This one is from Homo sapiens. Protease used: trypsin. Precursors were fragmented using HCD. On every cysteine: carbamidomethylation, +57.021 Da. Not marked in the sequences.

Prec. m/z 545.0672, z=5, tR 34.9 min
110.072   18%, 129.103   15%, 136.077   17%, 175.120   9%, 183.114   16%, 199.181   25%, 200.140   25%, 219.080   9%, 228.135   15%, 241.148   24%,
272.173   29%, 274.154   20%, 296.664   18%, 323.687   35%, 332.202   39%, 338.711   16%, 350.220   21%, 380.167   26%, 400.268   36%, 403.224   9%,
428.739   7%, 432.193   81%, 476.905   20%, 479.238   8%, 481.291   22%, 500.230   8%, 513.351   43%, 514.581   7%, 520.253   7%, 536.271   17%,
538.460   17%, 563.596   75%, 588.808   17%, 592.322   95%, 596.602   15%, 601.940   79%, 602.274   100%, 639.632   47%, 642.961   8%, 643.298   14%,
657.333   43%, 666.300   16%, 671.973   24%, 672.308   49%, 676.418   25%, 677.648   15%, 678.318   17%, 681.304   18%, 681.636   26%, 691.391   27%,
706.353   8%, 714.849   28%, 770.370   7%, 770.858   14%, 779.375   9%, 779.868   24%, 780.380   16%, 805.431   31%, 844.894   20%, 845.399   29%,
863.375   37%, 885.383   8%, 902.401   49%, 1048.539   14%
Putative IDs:
1. LVHGGQVNLDMEDHQDQEYIKPR (0.99)
Mods: none
Chemical formula: C116H181N35O39S
Calculated mass: 2720.2977 Da
Matched intensity: 62%
Backbone bonds with an ion: 17 of 22
Protein match: UBX domain-containing protein 2B (UBXN2B, Q14CS0)
Taxon: Homo sapiens
Precursor neutral mass: 2720.300 Da
Assignments: 175.120: y1, 272.173: y2, 400.268: y3, 513.351: y4, 676.418: y5, 338.711: y5^2, 1048.539: y8, 588.808: y9^2, 657.333: y10^2, 714.849: y11^2, 476.905: y11^3, 779.375: y12^2, 844.894: y13^2, 563.596: y13^3, 902.401: y14^2, 601.940: y14^3, 677.648: y16^3, 350.220: b3, 592.322: b6, 296.664: b6^2, 691.391: b7, 805.431: b8, 403.224: b8^2, 639.632: b17^3, 770.370: y12-18^2, 770.858: y12-17^2, 200.140: int QV-28, 228.135: int QV, 380.167: int HGGQ, 110.072: Imm-H, 136.077: Imm-Y, 602.274: y14^3 isotope, 845.399: y13^2 isotope